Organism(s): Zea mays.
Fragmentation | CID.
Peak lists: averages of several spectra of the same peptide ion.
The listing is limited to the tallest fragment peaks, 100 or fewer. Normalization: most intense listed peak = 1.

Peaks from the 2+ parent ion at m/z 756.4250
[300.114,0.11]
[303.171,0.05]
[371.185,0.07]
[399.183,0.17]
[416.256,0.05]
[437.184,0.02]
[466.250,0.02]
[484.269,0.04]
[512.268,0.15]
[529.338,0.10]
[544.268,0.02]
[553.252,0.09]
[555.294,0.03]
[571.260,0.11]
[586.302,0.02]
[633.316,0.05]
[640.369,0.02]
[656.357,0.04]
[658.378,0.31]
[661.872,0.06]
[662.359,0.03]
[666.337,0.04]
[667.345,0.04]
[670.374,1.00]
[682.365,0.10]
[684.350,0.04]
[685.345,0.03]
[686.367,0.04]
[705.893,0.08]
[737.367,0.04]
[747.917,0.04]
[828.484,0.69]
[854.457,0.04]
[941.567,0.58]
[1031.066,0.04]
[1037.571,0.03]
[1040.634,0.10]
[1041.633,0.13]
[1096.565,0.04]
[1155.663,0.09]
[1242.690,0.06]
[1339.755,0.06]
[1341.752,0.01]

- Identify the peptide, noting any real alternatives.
  TAPSDVLAVELLQR (prob. 0.99)

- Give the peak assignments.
  303.171 is y2; 416.256 is y3; 529.338 is y4; 658.378 is y5; 828.484 is y7; 941.567 is y8; 1040.634 is y9; 1155.663 is y10; 1242.690 is y11; 1339.755 is y12; 670.374 is y12(2+); 705.893 is y13(2+); 571.260 is b6; 684.350 is b7; 854.457 is b9; 1096.565 is b11; 640.369 is y5-18; 661.872 is y12-17(2+); 553.252 is b6-18; 666.337 is b7-18; 737.367 is b8-18; 656.357 is a7; 747.917 is prec-17(2+); 300.114 is int PSD; 399.183 is int PSDV; 484.269 is int ELLQ; 512.268 is int PSDVL; 685.345 is b7 13C

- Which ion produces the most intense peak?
  That's y12(2+) at m/z 670.374, in other words the last 12 residues (PSDVLAVELLQR), charge 2+.

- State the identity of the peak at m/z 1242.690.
  The annotation at m/z 1242.690 is y11, which stands for the last 11 residues (SDVLAVELLQR), charge 1+.